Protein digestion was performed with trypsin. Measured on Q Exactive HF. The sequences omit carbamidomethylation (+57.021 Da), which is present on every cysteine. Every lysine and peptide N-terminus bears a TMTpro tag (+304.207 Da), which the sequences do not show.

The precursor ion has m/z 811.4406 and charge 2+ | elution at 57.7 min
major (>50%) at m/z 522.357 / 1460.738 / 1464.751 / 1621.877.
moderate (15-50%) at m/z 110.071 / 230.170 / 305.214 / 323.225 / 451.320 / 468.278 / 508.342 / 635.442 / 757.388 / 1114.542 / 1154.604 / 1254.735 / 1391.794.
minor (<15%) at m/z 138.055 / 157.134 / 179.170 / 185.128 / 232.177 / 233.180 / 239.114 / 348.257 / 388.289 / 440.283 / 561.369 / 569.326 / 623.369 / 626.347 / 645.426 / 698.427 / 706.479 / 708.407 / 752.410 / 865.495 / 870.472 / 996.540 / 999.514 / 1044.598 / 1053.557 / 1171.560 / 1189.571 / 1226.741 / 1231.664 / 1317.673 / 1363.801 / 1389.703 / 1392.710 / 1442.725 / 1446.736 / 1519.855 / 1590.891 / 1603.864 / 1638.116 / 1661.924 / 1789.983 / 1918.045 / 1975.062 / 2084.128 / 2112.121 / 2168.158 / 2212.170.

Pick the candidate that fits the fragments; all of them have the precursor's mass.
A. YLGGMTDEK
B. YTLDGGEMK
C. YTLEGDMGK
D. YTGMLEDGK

Final answer: D, YTGMLEDGK.

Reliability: high
Assigned peaks: 305.214 [cleaved tag], 440.283 [a(1)+], 451.320 [y(1)+], 468.278 [b(1)+], 508.342 [y(2)+], 569.326 [b(2)+], 623.369 [y(3)+], 626.347 [b(3)+], 752.410 [y(4)+], 757.388 [b(4)+], 865.495 [y(5)+], 870.472 [b(5)+], 996.540 [y(6)+], 999.514 [b(6)+], 1053.557 [y(7)+], 1114.542 [b(7)+], 1154.604 [y(8)+], 1171.560 [b(8)+], 1621.877 [precursor+]